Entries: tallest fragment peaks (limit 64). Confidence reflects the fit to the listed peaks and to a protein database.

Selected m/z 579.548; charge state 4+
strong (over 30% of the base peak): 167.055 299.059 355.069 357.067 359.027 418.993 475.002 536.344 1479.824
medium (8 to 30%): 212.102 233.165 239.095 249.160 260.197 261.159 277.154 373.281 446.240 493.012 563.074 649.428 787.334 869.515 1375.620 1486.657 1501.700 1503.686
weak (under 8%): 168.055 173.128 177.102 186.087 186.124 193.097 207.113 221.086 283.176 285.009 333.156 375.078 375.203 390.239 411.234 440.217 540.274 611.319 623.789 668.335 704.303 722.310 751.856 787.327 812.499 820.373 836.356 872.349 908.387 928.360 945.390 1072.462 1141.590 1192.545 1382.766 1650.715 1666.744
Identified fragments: y2 = 260.197, y3 = 373.281, y4 = 536.344, y5 = 649.428, y6 = 812.499, y7 = 869.515, y11 = 1382.766, y12 = 1479.824, b6 = 722.310, b7 = 836.356, b10++ = 623.789, b11 = 1375.620, b13 = 1503.686, b14 = 1666.744, b6-H2O = 704.303, b13-NH3 = 1486.657, internal LYL = 390.239, internal PK(+57.02)Q = 411.234, internal YLY = 440.217, internal PK(+57.02)QE = 540.274, internal PK(+57.02)QEA = 611.319, internal PK(+57.02)QEAG = 668.335
Peptide call: YKDNNSNPK(+57.02)QEAGYLYLIK
Reliability: low
Competing matches: YKDNNSNPKQE(+57.02)AGYLYLIK, very low
The site of the modification is ambiguous.

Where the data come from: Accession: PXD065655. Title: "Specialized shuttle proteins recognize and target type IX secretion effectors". Sample origin: Flavobacterium johnsoniae. Conditions of this sample: strain: CJ1827 (streptomycin-resistant derivative of ATCC 17061); material: cell lysate; medium: Casitone Yeast Extract (CYE); extract: anti-GFP co-immunoprecipitation after DSSO cross-linking. The digest was prepared with trypsin. Data were collected on Q Exactive Plus. Note that fragments of known charge are reported as if singly charged.